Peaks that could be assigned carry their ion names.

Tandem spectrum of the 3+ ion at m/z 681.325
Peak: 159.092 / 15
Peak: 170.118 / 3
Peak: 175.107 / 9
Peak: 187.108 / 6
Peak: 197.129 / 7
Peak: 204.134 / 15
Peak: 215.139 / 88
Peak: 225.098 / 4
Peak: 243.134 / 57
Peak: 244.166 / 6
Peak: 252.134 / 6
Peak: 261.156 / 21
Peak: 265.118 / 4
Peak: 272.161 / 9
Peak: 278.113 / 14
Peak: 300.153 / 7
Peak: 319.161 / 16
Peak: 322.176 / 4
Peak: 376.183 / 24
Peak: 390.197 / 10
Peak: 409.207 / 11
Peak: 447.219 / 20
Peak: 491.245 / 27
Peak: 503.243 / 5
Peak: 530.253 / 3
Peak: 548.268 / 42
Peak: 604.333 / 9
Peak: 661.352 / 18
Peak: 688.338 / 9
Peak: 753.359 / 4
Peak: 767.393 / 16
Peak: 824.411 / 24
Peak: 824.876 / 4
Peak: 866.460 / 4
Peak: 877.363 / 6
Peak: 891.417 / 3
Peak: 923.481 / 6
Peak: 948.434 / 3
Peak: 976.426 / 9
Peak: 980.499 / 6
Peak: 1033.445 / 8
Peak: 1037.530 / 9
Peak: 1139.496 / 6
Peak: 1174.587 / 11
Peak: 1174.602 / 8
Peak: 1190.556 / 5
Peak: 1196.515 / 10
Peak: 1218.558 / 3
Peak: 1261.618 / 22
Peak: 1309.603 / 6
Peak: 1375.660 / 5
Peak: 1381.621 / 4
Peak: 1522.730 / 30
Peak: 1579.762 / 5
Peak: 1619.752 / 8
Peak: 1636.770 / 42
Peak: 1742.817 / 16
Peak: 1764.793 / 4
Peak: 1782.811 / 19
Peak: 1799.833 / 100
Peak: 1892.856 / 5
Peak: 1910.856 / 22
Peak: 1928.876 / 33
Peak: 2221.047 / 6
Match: no reliable match
Measured neutral mass: 2040.953 Da

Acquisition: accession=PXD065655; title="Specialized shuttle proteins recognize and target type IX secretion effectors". Origin (species): Flavobacterium johnsoniae. Conditions of this sample: strain: CJ1827 (streptomycin-resistant derivative of ATCC 17061); material: cell lysate; medium: Casitone Yeast Extract (CYE); extract: anti-GFP co-immunoprecipitation after DSSO cross-linking. Peptides were produced with trypsin as the protease. Data were collected on Q Exactive Plus. Charge deconvolution was applied to those fragments whose charge was readable.